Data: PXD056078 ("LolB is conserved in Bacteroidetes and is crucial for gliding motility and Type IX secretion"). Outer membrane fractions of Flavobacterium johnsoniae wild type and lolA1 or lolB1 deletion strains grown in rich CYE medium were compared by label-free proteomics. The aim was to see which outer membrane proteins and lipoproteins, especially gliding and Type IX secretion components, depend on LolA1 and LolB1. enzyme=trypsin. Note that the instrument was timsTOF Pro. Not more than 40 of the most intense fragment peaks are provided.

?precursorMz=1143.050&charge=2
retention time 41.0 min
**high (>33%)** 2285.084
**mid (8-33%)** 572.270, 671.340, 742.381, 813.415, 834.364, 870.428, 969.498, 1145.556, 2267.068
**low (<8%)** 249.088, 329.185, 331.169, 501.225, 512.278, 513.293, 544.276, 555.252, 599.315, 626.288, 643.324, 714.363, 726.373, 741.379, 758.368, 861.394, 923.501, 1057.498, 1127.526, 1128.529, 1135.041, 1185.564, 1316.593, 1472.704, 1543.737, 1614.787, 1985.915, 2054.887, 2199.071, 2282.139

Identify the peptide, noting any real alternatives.
1) TQAEAAVAAGVMQTNDQSAFFK | very high

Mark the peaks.
| m/z | ion |
|---|---|
| 501.225 | b5+ |
| 512.278 | y4+ |
| 544.276 | a6+ |
| 555.252 | b6-NH3+ |
| 572.270 | b6+ |
| 599.315 | y5+ |
| 671.340 | b7+ |
| 742.381 | b8+ |
| 813.415 | b9+ |
| 870.428 | b10+ |
| 969.498 | b11+ |
| 1057.498 | y9+ |
| 1185.564 | y10+ |
| 1316.593 | y11+ |
| 1472.704 | y13+ |
| 1543.737 | y14+ |
| 1614.787 | y15+ |
| 2285.084 | precursor+ |

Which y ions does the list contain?
y4, y5, y9, y10, y11, y13, y14 and y15.

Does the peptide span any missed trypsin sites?
The peptide contains none.

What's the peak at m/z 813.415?
The peak at m/z 813.415 is assigned to b9+, which represents the first 9 residues (TQAEAAVAA), charge 1+.

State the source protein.
RagB/SusD domain protein (Fjoh_2044, A5FI96), residues 241 to 262.